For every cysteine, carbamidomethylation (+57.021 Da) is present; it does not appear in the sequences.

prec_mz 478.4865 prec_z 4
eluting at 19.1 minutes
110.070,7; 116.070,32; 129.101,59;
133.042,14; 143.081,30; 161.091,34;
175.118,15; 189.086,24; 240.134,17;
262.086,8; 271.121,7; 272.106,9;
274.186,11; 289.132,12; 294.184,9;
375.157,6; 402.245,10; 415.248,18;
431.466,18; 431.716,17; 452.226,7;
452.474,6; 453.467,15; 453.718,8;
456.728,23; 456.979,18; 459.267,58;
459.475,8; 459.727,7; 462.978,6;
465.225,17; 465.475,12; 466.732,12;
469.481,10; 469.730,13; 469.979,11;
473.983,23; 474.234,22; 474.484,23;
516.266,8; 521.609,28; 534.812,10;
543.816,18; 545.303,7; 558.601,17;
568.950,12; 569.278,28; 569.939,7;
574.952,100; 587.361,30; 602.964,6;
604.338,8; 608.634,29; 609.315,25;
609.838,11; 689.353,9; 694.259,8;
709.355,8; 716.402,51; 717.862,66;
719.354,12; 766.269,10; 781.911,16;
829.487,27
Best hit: STCKGCMEKIEKGQVR [very strong, 99%]
Formula: C76H135N25O26S3 | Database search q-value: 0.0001 | Measured neutral mass: 1909.917 Da
Matched peaks: 574.952 (y(14)^3); 717.862 (y(12)^2); 459.267 (y(4)); 716.402 (y(6)); 161.091 (a(2)); 587.361 (y(5)); 608.634 (y(15)^3); 521.609 (y(13)^3); 829.487 (y(7)); 189.086 (b(2)); 456.728 (y(15)^4); 474.484 (prec-H2O^4+2i); 473.983 (prec-H2O^4); 474.234 (prec-H2O^4+i); 456.979 (y(15)^4+i); 431.466 (y(14)^4); 415.248 (y(7)^2); 543.816 (y(9)^2); 431.716 (y(14)^4+i); 781.911 (y(13)^2); 175.118 (y(1)); 133.042 (Imm-C(cam)); 289.132 (int. CK); 274.186 (y(2)); 402.245 (y(3)); 534.812 (y(9)-H2O^2); 294.184 (y(5)^2); 689.353 (y(11)^2); 694.259 (b(6)); 709.355 (y(12)-NH3^2); 262.086 (int. TC)

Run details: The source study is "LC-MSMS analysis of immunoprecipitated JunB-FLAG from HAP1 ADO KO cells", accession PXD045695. The analysed material came from Homo sapiens. Recorded for this sample: strain: HAP1; material: cells; genotype: ADO knockout, transfected with JUNB-FLAG plasmid; health: chronic myelogenous leukemia derived cell line; treatment: non-targeting control siRNA; dose: 25 nM siRNA; medium: IMDM; extract: JUNB-FLAG immunoprecipitation (Flag-Trap), Arg-C digest. Peptides were fragmented with HCD and the spectra were recorded on Orbitrap Eclipse.